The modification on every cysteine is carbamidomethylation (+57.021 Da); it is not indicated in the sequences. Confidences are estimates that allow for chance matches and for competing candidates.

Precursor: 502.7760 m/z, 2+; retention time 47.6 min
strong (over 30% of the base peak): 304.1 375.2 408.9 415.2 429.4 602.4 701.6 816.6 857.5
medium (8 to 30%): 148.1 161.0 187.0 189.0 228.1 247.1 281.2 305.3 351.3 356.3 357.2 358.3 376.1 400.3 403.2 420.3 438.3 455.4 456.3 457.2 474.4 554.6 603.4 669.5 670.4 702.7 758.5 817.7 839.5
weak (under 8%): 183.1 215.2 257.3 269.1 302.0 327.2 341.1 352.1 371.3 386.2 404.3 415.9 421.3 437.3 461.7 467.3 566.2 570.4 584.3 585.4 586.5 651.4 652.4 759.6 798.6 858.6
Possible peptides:
* GMDVVKKVE, very strong
Mods: none
Explained intensity: 64%
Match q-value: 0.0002
From protein: Peptidyl-prolyl cis-trans isomerase (ppi1, P18253)
Location: 133-141
Taxon: Schizosaccharomyces pombe
Measured neutral mass: 1003.537 Da
What each peak is: y(5) 602.4, y(7) 2+ 408.9, b(3) 304.1, y(3) 375.2, y(7) 816.6, b(8) 2+ 429.4, y(6) 701.6, b(8) 857.5, b(4) 403.2, y(5) M+1 603.4, y(8) 2+ 474.4, y(6) 2+ 351.3, b(2) 189.0, y(2) 247.1, b(7) 758.5, y(7) M+1 817.7, a(2) 161.0, y(6) M+1 702.7, b(8)-H2O 839.5, y(3) M+1 376.1, y(1) 148.1, b(8) M+1 858.6, b(7) M+1 759.6, y(5)-NH3 585.4, y(5)-H2O 584.3, b(4) M+1 404.3, y(7)-H2O 798.6

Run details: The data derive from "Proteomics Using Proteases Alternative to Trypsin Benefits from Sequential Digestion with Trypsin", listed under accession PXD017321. Sample species: Schizosaccharomyces pombe OY26. Sample conditions: strain: oy26; material: whole cell lysate; extract: in-gel digest with GluC. The protein sample was treated with Glu-C for digestion. Spectra were acquired by CID fragmentation; the instrument was LTQ Orbitrap Elite. Low-resolution MS/MS; allow 0.5 m/z on fragment masses.